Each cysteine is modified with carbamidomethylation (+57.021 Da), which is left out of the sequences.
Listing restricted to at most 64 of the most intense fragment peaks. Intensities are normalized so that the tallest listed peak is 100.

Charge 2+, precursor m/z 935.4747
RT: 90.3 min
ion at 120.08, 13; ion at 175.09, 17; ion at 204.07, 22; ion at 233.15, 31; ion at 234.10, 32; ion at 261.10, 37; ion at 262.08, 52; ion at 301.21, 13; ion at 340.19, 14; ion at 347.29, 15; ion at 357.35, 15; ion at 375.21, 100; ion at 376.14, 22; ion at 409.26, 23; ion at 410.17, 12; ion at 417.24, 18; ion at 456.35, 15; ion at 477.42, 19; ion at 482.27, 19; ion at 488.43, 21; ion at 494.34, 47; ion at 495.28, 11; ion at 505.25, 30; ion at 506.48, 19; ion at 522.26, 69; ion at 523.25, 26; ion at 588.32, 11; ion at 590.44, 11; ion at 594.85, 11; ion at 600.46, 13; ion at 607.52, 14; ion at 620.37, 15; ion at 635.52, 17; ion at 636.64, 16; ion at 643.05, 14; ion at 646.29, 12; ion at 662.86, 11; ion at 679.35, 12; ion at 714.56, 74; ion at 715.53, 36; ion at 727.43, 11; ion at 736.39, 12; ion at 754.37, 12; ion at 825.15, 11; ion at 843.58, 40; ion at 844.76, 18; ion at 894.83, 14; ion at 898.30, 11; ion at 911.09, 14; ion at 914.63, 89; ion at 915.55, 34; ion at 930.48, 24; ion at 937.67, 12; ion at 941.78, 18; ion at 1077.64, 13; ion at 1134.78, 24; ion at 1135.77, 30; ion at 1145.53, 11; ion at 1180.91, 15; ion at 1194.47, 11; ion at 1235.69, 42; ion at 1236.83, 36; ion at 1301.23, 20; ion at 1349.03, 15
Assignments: y1 = 175.09, y3 = 417.24, y6 = 714.56, y7 = 843.58, y8 = 914.63, y9 = 1077.64, y10 = 1134.78, y11 = 1235.69, y12 = 1349.03, b2 = 261.10, b3 = 375.21, b4 = 522.26, b5 = 635.52, b6 = 736.39, y5-NH3 = 600.46, b3-H2O = 357.35, b4-NH3 = 505.25, a2 = 233.15, a3 = 347.29, a4 = 494.34, a5 = 607.52, F immonium = 120.08, b3 13C = 376.14, b4 13C = 523.25, y6 13C = 715.53, y7 13C = 844.76, y8 13C = 915.55, y11 13C = 1236.83
Sequence: IFNFITGYAEPAELER
Confidence in the match: 99%
Elemental formula: C87H128N20O26
Calculated mass: 1868.9309 Da
Mass error: +2.1 ppm
Explained intensity: 61%
Bond coverage: 11 of 15
Source protein: Polyphosphate kinase (ppk, A0A1S1P539)
Position in protein: 563-578
Measured neutral mass: 1868.935 Da
Residues whose order the peaks leave open: I1-F2, P11-E13, L14-E15

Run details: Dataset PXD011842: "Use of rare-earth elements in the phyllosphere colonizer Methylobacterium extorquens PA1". The biological material was derived from Methylorubrum extorquens PA1. Sample conditions: strain: PA1; material: bacterial cells. Protease used: trypsin. Peptides were fragmented with HCD and the spectra were recorded on Orbitrap Fusion. The fragment scans are low resolution (about ±0.5 m/z).